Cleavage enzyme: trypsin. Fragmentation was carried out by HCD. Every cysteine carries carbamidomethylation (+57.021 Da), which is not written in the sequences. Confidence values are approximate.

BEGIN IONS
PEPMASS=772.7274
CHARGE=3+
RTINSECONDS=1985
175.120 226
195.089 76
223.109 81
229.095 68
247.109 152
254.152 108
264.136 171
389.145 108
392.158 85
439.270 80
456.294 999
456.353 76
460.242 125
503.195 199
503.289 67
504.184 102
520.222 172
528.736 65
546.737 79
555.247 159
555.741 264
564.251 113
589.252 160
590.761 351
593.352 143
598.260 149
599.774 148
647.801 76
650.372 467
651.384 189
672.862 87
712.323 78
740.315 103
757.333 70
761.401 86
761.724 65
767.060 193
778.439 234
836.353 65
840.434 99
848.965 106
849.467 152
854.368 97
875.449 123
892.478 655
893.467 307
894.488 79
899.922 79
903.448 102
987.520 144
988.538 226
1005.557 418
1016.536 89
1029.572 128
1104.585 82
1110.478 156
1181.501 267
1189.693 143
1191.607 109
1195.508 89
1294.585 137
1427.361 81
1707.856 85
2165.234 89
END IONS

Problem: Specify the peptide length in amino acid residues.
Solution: 21 residues long.

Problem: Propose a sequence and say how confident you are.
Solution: QYNDVHNQGAALLNQGHPAIR [secure]

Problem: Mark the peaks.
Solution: 175.120 = y(1); 456.294 = y(4); 593.352 = y(5); 650.372 = y(6); 778.439 = y(7); 892.478 = y(8); 1005.557 = y(9); 503.289 = y(9)++; 1189.693 = y(11); 848.965 = y(16)++; 757.333 = b(6); 528.736 = b(9)++; 564.251 = b(10)++; 599.774 = b(11)++; 439.270 = y(4)-NH3; 761.401 = y(7)-NH3; 875.449 = y(8)-NH3; 988.538 = y(9)-NH3; 840.434 = y(16)-NH3++; 389.145 = b(3)-NH3; 503.195 = b(4)-H2O; 504.184 = b(4)-NH3; 740.315 = b(6)-NH3; 520.222 = b(9)-NH3++; 1110.478 = b(10)-NH3; 555.247 = b(10)-H2O++; 555.741 = b(10)-NH3++; 1181.501 = b(11)-NH3; 590.761 = b(11)-H2O++; 1294.585 = b(12)-NH3; 647.801 = b(12)-NH3++; 264.136 = a(2); 767.060 = prec-NH3+++; 195.089 = int. GH; 849.467 = y(16)++ 13C

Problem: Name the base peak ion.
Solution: The annotation at m/z 456.294 is y(4), which stands for the last 4 residues (PAIR), charge 1+.

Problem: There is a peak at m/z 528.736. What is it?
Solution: You are looking at b(9)++ at m/z 528.736, which corresponds to the first 9 residues (QYNDVHNQG), charge 2+.

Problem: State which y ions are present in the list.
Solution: y1, y4, y5, y6, y7, y8, y9, y11 and y16.